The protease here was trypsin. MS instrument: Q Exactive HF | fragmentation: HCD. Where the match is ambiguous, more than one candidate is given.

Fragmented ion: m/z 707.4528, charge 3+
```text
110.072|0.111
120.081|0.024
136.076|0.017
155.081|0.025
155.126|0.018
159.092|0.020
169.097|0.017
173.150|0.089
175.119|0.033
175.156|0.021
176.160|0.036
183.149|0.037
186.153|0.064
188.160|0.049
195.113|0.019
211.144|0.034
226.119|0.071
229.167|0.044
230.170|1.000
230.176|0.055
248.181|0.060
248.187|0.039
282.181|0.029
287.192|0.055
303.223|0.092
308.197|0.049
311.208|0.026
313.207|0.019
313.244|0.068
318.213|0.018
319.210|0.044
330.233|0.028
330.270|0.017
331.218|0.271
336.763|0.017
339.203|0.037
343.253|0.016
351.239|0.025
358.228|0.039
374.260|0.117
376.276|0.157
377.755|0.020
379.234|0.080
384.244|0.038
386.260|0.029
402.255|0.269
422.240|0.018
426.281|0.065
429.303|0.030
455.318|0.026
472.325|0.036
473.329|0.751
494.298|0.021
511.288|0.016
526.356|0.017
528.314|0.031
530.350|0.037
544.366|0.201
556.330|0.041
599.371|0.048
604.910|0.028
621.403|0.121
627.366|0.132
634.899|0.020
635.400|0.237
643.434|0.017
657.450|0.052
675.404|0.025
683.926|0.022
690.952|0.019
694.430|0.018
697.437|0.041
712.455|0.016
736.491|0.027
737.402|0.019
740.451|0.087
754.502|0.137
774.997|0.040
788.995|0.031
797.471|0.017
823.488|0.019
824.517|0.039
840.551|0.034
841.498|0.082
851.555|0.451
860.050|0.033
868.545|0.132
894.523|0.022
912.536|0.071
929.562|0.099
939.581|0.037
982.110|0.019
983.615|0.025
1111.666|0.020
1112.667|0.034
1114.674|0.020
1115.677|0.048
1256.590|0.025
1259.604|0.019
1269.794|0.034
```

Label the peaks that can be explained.
whole tag = 230.170, y2 = 473.329, y6 = 851.555, b1 = 331.218, b2 = 402.255, b9++ = 635.400, y3 = 544.366, y1 = 376.276, y5 = 754.502, b5 = 627.366, a2 = 374.260, a1 = 303.223, b6 = 740.451, b7 = 841.498, int. PPLA = 379.234, int. APG = 226.119, b8 = 912.536, y6++ = 426.281, y4 = 657.450, int. PPL = 308.197, a5 = 599.371, b4 = 556.330, b13++ = 824.517, b2-H2O = 384.244, int. PGAL = 339.203, int. TAK(+229.16) = 530.350, int. PL-CO = 183.149, int. PL = 211.144, b9 = 1269.794, y13++ = 860.050, b12++ = 788.995, int. AK(+229.16) = 429.303, int. PLA = 282.181, y7++ = 604.910, y2-H2O = 455.318, int. PG = 155.081, b10++ = 683.926, b8-H2O = 894.523, y5++ = 377.755, y9++ = 690.952, b7-H2O = 823.488, int. PP = 195.113, y3-H2O = 526.356, int. LTAK(+229.16) = 643.434, int. AP = 169.097, int. PGALTA = 511.288, a6 = 712.455

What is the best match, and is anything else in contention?
1. (+229.16)-TAPGALTAK(+229.16)PPLAPK(+229.16) (99%)

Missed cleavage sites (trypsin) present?
It has none.

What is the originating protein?
TBC1 domain family member 10B (TBC1D10B, Q4KMP7), residues 160 to 174.

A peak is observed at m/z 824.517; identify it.
m/z 824.517 = b13++; the first 13 residues (TAPGALTAKPPLA), charge 2+.

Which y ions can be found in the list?
y1, y2, y3, y4, y5, y6, y7, y9 and y13.